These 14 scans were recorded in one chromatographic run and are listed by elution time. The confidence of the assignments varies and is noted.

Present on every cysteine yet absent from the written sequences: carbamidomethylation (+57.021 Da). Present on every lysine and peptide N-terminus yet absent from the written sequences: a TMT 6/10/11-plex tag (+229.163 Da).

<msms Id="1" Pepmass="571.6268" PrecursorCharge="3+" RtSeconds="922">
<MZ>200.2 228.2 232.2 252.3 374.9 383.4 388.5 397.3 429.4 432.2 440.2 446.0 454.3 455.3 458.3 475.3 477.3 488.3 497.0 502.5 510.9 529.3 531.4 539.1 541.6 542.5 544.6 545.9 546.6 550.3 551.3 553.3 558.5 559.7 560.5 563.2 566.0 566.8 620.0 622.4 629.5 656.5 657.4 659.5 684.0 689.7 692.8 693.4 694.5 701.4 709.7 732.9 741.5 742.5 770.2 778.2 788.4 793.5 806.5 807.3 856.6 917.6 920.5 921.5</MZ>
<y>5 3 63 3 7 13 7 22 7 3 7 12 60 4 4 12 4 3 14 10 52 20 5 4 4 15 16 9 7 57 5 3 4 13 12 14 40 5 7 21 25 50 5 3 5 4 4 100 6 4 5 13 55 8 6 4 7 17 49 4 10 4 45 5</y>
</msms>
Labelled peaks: y2 at 232.2, b5^2+ at 397.3, b2 at 429.4, b6^2+ at 454.3, y4-17 at 458.3, y4 at 475.3, b7^2+ at 510.9, y9^2+ at 529.3, b3 at 542.5, parent-18^3+ at 566.0, b9^2+ at 620.0, y5 at 622.4, b4 at 656.5, b4 M+1 at 657.4, b10^2+ at 684.0, y6 at 693.4, y6 M+1 at 694.5, b11^2+ at 741.5, b5 at 793.5, y7 at 806.5, y7 M+1 at 807.3, y8 at 920.5, y8 M+1 at 921.5
Leading candidate: AQINHNIAM[Oxidation]QN[Deamidated]GR
P(correct): 99%
Mods: oxidation on M9 and deamidation on N11

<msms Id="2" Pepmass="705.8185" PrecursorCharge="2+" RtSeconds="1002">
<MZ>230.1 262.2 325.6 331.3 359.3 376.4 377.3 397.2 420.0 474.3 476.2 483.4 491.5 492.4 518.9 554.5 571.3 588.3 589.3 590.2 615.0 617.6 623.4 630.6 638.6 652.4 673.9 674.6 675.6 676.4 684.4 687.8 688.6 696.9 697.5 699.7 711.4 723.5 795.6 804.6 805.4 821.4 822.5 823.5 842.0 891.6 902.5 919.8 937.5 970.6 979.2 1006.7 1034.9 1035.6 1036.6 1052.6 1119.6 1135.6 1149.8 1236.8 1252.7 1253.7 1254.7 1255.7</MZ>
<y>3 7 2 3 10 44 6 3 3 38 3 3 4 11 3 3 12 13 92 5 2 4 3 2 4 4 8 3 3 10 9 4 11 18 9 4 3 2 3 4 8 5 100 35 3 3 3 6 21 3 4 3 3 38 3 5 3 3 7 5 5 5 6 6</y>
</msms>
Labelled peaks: y2 at 262.2, a1 at 331.3, b1 at 359.3, y3 at 376.4, y3 M+1 at 377.3, b2 at 474.3, b3-18 or y5-17 at 571.3, y5 at 588.3, b3 at 589.3, b3 M+1 at 590.2, b4 at 676.4, parent-18^2+ at 696.9, y7-18 at 804.6, y7 at 822.5, b6-18 at 902.5, y8 at 937.5, b7 at 1035.6, b7 M+1 at 1036.6, y9 at 1052.6
Leading candidate: EDN[Deamidated]SFPDNSR
P(correct): 95%
Mods: deamidation on N3

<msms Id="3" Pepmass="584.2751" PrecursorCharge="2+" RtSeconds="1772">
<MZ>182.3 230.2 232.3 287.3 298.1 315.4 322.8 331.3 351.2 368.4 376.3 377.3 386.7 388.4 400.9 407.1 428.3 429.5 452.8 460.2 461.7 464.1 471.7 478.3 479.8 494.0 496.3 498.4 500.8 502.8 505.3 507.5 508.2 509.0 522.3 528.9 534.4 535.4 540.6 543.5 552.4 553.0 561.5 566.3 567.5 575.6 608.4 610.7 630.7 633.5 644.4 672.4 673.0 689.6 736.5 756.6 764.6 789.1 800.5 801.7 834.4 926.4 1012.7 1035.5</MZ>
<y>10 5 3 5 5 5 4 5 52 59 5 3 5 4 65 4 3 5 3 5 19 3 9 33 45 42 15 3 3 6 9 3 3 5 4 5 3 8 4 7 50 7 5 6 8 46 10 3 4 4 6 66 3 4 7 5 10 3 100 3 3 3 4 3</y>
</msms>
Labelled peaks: y1 at 182.3, b1 at 331.3, y2 at 368.4, b5^2+ at 400.9, b2 at 478.3, b6^2+ at 494.0, y3 at 496.3, a3 at 507.5, b3 at 535.4, parent-18^2+ at 575.6, y4 at 633.5, a4 at 644.4, b4 at 672.4, b5 at 800.5, b5 M+1 at 801.7
Leading candidate: TM[Oxidation]GHQWY
P(correct): 99%
Mods: oxidation on M2
Peptide ends: one end was not made by the enzyme

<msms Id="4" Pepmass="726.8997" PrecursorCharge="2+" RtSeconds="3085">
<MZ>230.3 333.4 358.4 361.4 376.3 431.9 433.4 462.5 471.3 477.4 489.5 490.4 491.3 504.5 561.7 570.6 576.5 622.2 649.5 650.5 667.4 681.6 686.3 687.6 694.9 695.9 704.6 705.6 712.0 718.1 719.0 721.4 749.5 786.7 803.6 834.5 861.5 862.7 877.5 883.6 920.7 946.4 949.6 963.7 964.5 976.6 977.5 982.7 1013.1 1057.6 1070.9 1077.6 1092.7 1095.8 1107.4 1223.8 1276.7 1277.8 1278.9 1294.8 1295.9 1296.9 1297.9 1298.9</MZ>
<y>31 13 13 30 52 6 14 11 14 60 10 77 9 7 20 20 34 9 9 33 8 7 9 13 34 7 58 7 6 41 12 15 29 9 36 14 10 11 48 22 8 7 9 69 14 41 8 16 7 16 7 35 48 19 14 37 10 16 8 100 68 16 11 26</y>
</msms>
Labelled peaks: a1 at 333.4, y1-18 at 358.4, b1 at 361.4, y1 at 376.3, a2 at 462.5, y2 at 477.4, b2 at 490.4, b2 M+1 at 491.3, y3 at 576.5, b3 at 650.5, y4-17 at 687.6, y4 at 704.6, y4 M+1 at 705.6, parent-18^2+ at 718.1, a4 at 721.4, b4 at 749.5, y5-17 at 786.7, y5 at 803.6, b5 at 877.5, y6 at 963.7, b6 at 976.6, b6 M+1 at 977.5, b7 at 1077.6, y7 at 1092.7
Leading candidate: MECVQVTK
P(correct): 99%
Mods: only the fixed ones
Peptide ends: one end was not made by the enzyme

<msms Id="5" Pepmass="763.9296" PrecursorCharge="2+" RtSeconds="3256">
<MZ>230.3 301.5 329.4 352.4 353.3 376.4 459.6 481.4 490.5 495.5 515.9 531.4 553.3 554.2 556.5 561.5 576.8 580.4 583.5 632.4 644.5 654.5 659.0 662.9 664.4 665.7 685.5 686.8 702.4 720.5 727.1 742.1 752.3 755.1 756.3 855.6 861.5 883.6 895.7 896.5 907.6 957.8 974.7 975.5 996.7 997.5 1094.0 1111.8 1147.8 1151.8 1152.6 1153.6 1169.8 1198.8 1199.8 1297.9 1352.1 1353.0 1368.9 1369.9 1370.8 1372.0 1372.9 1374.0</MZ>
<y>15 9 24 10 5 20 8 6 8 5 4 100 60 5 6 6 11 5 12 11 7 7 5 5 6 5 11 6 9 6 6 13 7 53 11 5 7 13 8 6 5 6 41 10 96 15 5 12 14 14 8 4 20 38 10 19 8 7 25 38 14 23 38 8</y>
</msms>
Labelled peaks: a1 at 301.5, b1 at 329.4, y1 at 376.4, y2 at 490.5, b3 at 553.3, b3 M+1 at 554.2, y8^2+ at 556.5, y3 at 561.5, y4 at 632.4, parent-18^2+ at 755.1, y6 at 861.5, b6 at 895.7, b6 M+1 at 896.5, y7-17 at 957.8, y7 at 974.7, y8 at 1111.8, b9 at 1151.8, y9 at 1198.8, y9 M+1 at 1199.8
Leading candidate: VSDLTQAANK plus a sodium ion in place of a proton (+21.982 Da), site not determined
P(correct): 90%

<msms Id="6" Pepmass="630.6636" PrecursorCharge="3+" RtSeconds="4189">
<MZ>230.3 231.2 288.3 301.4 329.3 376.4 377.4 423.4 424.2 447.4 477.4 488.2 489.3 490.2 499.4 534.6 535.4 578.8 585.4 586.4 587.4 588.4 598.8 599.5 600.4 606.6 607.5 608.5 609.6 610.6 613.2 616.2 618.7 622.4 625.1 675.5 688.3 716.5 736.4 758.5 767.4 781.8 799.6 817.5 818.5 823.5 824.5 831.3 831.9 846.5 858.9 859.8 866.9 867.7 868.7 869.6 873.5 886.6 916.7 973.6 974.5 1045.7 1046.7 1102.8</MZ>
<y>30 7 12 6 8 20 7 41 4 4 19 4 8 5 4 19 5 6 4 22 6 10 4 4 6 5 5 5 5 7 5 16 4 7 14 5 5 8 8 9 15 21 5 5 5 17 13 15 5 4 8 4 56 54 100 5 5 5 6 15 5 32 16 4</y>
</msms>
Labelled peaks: a1 at 301.4, b1 at 329.3, y1 at 376.4, y1 M+1 at 377.4, y2 at 477.4, b2 at 489.3, b7^2+ at 534.6, b3 at 588.4, y3 at 608.5, parent-18^3+ at 625.1, b4 at 716.5, y5 at 736.4, y12^2+ at 781.8, b5 at 817.5, y6 at 823.5
Leading candidate: VCVQTVESGAMTK + a sodium ion in place of a proton (+21.982 Da) (site open)
P(correct): 90%

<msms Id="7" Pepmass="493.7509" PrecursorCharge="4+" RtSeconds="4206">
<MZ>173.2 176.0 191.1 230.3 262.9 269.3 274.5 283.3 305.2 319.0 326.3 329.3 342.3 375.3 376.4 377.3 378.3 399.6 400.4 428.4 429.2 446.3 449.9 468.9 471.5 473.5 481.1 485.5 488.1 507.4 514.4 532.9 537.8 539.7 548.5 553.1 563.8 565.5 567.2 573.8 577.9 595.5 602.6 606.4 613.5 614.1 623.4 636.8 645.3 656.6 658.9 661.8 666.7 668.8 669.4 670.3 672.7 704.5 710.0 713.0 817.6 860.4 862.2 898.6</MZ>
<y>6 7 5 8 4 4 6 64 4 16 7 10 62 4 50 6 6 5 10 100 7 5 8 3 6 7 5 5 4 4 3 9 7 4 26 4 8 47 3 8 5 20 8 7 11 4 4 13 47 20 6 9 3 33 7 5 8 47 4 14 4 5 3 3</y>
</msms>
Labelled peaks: b3^2+ at 283.3, b4^2+ at 319.0, b1 at 329.3, y1 at 376.4, y1 M+1 at 377.3, a2 at 400.4, b2 at 428.4, b6^2+ at 449.9, y3 at 548.5, b3 at 565.5, y8^2+ at 595.5, b9^2+ at 656.6, y9^2+ at 668.8, y10^2+ at 704.5, b10^2+ at 713.0, b6 at 898.6
Leading candidate: VVHAFDM[Oxidation]EDLGDK plus a sodium ion in place of a proton (+21.982 Da), site not determined
P(correct): 90%

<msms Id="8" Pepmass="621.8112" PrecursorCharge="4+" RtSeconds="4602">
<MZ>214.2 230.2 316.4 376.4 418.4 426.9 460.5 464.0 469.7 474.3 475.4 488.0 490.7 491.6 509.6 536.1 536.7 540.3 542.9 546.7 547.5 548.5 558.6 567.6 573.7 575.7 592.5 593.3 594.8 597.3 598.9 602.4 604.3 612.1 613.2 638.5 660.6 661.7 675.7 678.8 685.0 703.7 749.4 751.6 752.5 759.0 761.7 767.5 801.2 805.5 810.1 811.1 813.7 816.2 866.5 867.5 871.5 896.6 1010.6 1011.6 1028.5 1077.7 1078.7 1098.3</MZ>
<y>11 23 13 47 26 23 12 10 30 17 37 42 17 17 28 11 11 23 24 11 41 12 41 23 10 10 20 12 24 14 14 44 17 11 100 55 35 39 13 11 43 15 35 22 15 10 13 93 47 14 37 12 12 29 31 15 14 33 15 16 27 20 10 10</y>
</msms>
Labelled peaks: nothing assigned
Leading candidate: unknown

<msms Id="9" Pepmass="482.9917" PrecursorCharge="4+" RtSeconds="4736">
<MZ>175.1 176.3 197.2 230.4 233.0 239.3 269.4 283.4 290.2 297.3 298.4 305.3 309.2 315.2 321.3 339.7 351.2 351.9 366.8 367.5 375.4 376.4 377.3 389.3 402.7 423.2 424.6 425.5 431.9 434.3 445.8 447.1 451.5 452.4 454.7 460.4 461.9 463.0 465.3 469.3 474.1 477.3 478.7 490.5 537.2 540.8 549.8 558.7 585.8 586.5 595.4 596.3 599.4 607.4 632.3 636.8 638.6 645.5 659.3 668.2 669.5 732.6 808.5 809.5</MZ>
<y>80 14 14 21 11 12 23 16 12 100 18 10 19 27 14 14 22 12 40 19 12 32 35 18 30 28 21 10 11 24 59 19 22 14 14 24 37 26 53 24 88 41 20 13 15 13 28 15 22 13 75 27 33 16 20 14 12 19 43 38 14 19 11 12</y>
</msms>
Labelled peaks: y1 at 175.1, y2 at 290.2, b4^2+ at 366.8, y3 at 389.3, y12^3+ at 445.8, y10^2+ at 549.8, b3 at 595.4, b3 M+1 at 596.3, y5 or y11^2+ at 599.4, y12^2+ at 668.2
Leading candidate: HLDHVAALFPGDVDR + a calcium ion in place of two protons (+37.947 Da) (site open)
P(correct): 90%

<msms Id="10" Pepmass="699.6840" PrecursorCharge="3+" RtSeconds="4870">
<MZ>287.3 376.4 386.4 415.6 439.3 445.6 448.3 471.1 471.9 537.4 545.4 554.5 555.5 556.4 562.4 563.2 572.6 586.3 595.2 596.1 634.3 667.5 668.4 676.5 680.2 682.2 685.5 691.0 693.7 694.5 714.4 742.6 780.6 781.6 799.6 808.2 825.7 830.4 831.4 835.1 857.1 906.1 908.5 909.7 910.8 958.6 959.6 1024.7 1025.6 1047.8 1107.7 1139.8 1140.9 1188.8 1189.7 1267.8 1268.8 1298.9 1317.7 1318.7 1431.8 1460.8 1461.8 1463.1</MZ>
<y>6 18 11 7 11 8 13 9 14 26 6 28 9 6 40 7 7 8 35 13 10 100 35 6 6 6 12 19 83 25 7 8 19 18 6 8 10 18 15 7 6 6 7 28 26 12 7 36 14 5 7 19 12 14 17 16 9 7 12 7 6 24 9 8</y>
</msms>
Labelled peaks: b1 at 287.3, b2 at 386.4, y3 at 448.3, y8^2+ at 537.4, y4-17 at 545.4, b4 at 554.5, b4 M+1 at 555.5, y4 at 562.4, y4 M+1 at 563.2, y9^2+ at 595.2, b10^2+ at 634.3, b5 at 667.5, b5 M+1 at 668.4, y5-17 at 676.5, y5 at 693.7, y5 M+1 at 694.5, b6 at 780.6, y13^2+ at 808.2, b13^2+ at 825.7, y6 at 830.4, b7 at 909.7, y7 at 958.6, y7 M+1 at 959.6, b8 at 1024.7, b8 M+1 at 1025.6, b9 at 1139.8, b9 M+1 at 1140.9, y9 at 1188.8, b10 at 1267.8, b10 M+1 at 1268.8, y10 at 1317.7, y10 M+1 at 1318.7
Leading candidate: GVPALIEN[Deamidated]DQHMNCIR
P(correct): 98%
Mods: deamidation on N8

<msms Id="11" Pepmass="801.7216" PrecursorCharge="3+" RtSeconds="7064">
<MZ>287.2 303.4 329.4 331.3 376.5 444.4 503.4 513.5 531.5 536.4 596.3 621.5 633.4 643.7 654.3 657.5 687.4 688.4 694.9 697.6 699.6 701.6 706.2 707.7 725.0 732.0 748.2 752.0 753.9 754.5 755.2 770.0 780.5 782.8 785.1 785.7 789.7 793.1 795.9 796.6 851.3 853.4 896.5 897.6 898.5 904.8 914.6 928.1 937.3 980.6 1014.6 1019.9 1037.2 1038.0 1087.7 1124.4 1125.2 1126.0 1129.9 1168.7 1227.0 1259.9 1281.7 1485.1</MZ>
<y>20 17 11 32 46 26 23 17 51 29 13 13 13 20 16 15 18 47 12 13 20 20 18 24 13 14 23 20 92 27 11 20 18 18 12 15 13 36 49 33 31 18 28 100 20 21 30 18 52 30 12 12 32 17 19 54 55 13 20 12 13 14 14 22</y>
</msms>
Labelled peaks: a1 at 303.4, b1 at 331.3, y1 at 376.5, b2 at 444.4, a3 at 503.4, b3-18 at 513.5, b3 at 531.5, y2 at 536.4, a5 at 657.5, y3 at 699.6, y10^2+ at 748.2, b12^2+ at 753.9, parent-18^3+ at 795.9, y4 at 796.6, b14^2+ at 853.4, y5 at 897.6, y5 M+1 at 898.5, y14-18^2+ at 928.1, y14^2+ at 937.3, y15^2+ at 980.6, b16^2+ at 1014.6, y16^2+ at 1037.2
Leading candidate: TLSPGDSFSTFDTPYCK and a sodium ion in place of a proton (+21.982 Da), position not fixed by the fragments
P(correct): 90%

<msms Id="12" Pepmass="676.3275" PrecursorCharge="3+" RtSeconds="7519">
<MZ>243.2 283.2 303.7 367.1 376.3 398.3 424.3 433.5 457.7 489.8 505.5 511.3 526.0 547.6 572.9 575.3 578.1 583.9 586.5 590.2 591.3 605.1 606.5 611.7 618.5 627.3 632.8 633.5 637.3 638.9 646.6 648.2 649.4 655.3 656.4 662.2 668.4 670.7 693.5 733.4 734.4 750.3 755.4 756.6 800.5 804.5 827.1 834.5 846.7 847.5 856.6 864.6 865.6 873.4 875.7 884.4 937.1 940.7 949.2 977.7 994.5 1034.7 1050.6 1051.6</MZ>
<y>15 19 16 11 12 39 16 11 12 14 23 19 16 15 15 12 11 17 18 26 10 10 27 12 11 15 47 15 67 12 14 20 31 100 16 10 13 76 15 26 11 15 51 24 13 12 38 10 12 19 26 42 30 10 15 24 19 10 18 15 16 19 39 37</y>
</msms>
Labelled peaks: nothing assigned
Leading candidate: not identified

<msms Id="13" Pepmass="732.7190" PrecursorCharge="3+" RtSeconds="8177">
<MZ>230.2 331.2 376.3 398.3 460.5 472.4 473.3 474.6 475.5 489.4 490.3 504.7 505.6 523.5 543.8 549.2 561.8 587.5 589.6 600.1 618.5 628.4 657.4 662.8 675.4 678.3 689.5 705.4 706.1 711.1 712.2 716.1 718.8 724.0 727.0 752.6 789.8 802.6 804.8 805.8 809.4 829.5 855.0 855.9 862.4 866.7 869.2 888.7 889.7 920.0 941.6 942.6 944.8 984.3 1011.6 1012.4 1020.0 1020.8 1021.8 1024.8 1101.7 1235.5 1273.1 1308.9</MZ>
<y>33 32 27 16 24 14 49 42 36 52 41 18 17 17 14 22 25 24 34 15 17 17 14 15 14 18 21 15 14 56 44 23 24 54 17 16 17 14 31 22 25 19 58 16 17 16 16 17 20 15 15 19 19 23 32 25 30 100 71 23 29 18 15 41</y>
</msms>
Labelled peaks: nothing assigned
Leading candidate: unassigned

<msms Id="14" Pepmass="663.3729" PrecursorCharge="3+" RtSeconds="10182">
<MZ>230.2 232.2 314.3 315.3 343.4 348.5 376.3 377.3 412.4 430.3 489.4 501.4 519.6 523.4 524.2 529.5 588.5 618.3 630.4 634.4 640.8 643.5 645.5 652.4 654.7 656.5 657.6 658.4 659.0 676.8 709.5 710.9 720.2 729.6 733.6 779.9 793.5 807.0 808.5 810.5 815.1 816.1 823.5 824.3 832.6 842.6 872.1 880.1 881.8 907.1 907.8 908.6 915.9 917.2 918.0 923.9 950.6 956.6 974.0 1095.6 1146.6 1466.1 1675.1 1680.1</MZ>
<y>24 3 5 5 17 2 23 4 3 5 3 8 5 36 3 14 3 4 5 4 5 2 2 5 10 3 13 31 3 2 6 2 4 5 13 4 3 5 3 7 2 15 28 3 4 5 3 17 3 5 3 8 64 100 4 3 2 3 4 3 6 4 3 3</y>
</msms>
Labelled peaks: nothing assigned
Leading candidate: no peptide assigned

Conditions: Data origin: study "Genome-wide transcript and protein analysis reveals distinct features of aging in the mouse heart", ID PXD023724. Material from Mus musculus was analysed. Proteolysis: trypsin. Measured on Orbitrap Fusion (CID). Low-resolution MS/MS; allow 0.5 m/z on fragment masses.